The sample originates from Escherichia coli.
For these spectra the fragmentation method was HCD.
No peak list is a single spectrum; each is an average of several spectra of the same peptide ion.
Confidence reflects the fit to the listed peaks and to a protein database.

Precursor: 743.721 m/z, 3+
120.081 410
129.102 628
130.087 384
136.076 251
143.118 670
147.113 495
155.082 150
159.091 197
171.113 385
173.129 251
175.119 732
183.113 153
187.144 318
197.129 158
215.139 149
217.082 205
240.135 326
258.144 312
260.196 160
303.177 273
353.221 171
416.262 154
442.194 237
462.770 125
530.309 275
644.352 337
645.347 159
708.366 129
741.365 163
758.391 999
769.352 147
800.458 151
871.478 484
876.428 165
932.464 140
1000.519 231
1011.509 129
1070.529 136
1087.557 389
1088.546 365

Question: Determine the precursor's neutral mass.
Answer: 2228.141 Da, where the mass equals 3 times (m/z − 1.00728).

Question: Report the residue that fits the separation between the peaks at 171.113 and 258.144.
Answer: The step is 87.031; serine (S) has residue mass 87.032 and matches it.

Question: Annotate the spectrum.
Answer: 175.119 y1 +R; 303.177 y2 +Q; 416.262 y3 +L; 530.309 y4 +N; 644.352 y5 +N; 758.391 y6 +N; 871.478 y7 +I; 1000.519 y8 +E; 1087.557 y9 +S; 171.113 b2 +GI; 258.144 b3 +S; 741.365 y6-NH3; 1070.529 y9-NH3; 240.135 b3-H2O; 353.221 b4-H2O; 1011.509 b11-H2O; 143.118 a2; 217.082 int. SE; 645.347 y5 iso1; 1088.546 y9 iso1

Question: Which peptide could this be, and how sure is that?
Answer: GISLAQTTEGALSEINNNLQR
ID confidence: 0.99
Alternative assignments: none

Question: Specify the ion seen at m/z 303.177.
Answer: Ion: y2. m/z: 303.177. Corresponds to the last 2 residues (QR), charge 1+.

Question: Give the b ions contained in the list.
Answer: b2 and b3.